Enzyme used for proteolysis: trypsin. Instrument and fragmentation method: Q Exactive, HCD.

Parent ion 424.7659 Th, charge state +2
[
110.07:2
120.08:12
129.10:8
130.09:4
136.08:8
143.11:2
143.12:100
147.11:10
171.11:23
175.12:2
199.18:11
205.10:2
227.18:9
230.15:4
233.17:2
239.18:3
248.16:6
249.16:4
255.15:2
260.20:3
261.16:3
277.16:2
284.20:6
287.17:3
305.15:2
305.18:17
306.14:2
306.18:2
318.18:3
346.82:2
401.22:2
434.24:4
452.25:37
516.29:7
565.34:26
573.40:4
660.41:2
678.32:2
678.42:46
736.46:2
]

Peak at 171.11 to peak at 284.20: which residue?
Observed difference: 113.09. Matching residue: leucine or isoleucine (L/I). Residue mass: 113.08.

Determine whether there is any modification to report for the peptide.
None.

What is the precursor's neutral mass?
With 1.00728 as the proton mass, (m/z − 1.00728) × 2 = 847.517 Da.

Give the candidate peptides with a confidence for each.
GILLFGTK (confidence 99%)

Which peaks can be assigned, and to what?
120.08 imm. F | 129.10 y1-H2O | 130.09 y1-NH3 | 143.12 a2 | 147.11 y1 | 171.11 b2 | 199.18 int(IL-CO) | 205.10 int(FG) | 227.18 int(IL) | 230.15 y2-H2O | 233.17 int(LF-CO) | 248.16 y2 | 261.16 int(LF) | 284.20 b3 | 287.17 y3-H2O | 305.18 y3 | 306.14 int(FGT) | 318.18 int(LFG) | 434.24 y4-H2O | 452.25 y4 | 565.34 y5 | 660.41 y6-H2O | 678.42 y6

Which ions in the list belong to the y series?
y1, y2, y3, y4, y5 and y6.

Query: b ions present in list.
b2 and b3.

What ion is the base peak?
Assignment for m/z 143.12: a2, i.e. the first 2 residues (GI), charge 1+, minus CO.

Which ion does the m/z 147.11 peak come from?
The peak at m/z 147.11 is assigned to y1, which represents the last residue (K), charge 1+.